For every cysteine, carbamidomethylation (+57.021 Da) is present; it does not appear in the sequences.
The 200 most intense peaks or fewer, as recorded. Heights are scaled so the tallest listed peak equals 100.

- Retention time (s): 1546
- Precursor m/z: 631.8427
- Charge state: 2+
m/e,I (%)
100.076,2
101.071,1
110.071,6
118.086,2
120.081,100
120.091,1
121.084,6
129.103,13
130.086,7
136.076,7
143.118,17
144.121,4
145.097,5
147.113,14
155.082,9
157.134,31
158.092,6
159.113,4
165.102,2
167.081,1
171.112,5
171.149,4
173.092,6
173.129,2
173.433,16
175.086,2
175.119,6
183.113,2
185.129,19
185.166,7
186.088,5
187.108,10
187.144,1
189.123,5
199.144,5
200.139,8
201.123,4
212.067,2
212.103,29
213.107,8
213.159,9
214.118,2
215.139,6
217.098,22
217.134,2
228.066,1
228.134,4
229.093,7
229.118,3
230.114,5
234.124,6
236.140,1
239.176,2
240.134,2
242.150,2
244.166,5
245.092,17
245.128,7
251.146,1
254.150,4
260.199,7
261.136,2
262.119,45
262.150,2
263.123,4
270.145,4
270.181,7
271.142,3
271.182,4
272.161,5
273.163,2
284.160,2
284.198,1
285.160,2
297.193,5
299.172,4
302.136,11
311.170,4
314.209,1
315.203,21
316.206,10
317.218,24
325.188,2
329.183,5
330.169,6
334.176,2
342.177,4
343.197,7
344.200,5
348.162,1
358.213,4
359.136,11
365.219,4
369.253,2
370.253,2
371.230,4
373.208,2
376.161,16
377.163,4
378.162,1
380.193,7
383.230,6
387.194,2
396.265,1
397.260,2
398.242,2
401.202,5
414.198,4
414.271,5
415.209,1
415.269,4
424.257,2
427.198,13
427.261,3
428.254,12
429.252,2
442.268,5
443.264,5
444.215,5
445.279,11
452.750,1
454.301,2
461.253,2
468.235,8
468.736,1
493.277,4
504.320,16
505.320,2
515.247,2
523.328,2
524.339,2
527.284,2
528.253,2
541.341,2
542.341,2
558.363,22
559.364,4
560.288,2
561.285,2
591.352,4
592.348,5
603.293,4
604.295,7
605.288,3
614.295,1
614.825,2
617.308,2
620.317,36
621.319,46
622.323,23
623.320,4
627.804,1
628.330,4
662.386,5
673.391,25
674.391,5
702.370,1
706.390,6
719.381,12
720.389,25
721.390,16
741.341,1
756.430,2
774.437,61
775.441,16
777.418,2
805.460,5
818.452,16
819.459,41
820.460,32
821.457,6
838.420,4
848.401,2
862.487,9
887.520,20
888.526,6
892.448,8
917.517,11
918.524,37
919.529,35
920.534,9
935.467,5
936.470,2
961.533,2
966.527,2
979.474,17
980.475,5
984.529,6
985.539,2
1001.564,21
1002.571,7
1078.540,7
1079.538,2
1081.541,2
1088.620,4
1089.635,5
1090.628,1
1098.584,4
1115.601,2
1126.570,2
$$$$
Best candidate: FNNLTDLQGLK (prob. 0.99)
Formula: C56H91N15O18
Calculated monoisotopic mass: 1261.6667 Da
Precursor error: +3.3 ppm
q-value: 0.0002
Measured neutral mass: 1261.671 Da
Residues the ladder does not order: none
Marked peaks: imm(F) at 120.08 | y7 at 774.44 | b2 at 262.12 | y6 at 673.39 | y3 at 317.22 | y5 at 558.36 | y9 at 1001.56 | y8 at 887.52 | b2-NH3 at 245.09 | y7+i at 775.44 | b3 at 376.16 | y1 at 147.11 | y1-H2O at 129.10 | y4-NH3 at 428.25 | b3-NH3 at 359.14 | y4 at 445.28 | y9+i at 1002.57 | y1-NH3 at 130.09 | y2 at 260.20 | y9-NH3 at 984.53 | y8+i at 888.53 | int(LTD) at 330.17 | imm(F)+i at 121.08 | a2 at 234.12 | int(NLT) at 329.18 | y6+i at 674.39 | int(DLQG) at 414.20 | int(NLT-H2O) at 311.17 | int(LQG) at 299.17 | int(NNL) at 342.18 | b2+i at 263.12 | y5+i at 559.36 | y10-NH3 at 1098.58 | b3+i at 377.16 | y10 at 1115.60 | y7-H2O at 756.43 | y5-NH3 at 541.34 | y9-NH3+i at 985.54 | imm(Q) at 101.07 | a3 at 348.16
Another precursor seems to contribute: ATGIVVVPGSGFR (2+, m/z 630.36): b2 at 173.09 | y1 at 175.12 | b3 at 230.11 | b4 at 343.20 | b5 at 442.27 | y6 at 620.32 | y7 at 719.38 | y8 at 818.45 | y9 at 917.52

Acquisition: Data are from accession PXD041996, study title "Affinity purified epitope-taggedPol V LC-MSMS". The sample originates from Arabidopsis thaliana. Sample conditions: strain: T87 cell line; material: cultured cells; genotype: stably expressing 3xFLAG-10xHis-NRPE1 and GFP; extract: anti-FLAG affinity purified Pol V complex; medium: JPL3 medium. Proteins were subjected to digestion with trypsin. Acquired on Q Exactive with HCD.